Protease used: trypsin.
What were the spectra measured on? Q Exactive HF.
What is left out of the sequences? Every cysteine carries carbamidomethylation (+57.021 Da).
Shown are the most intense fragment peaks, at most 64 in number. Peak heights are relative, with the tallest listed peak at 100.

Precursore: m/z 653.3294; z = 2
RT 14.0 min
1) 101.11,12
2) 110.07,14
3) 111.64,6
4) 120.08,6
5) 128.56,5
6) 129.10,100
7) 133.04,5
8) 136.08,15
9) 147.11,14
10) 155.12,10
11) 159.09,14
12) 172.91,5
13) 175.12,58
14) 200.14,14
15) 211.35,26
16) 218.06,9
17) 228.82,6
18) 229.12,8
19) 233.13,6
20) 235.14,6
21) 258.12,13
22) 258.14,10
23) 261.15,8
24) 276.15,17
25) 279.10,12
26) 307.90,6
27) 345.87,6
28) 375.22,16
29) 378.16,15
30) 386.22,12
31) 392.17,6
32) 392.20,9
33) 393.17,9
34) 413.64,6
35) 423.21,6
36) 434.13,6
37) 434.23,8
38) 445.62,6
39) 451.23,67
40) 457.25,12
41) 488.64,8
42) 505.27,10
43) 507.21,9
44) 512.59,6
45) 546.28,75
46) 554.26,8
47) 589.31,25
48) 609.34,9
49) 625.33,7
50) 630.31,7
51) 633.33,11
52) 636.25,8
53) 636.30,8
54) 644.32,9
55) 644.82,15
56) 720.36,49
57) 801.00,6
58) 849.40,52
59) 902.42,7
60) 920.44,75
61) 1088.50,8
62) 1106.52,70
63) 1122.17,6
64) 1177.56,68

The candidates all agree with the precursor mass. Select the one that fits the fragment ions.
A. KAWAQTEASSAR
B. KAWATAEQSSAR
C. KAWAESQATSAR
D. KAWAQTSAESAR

Pick C, KAWAESQATSAR. Matched ions (b and y): 8 for A, 8 for B, 12 for C and 8 for D.

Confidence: high
Fragment assignments: a1 at 101.11, immonium W at 159.09, y1 at 175.12, b2 at 200.14, int. AW at 258.12, b3 at 386.22, y4 at 434.23, b4 at 457.25, y5 at 505.27, y6 at 633.33, p-H2O 2+ at 644.32, p-NH3 2+ at 644.82, y7 at 720.36, y8 at 849.40, y9-H2O at 902.42, y9 at 920.44, y10-H2O at 1088.50, y10 at 1106.52, y11 at 1177.56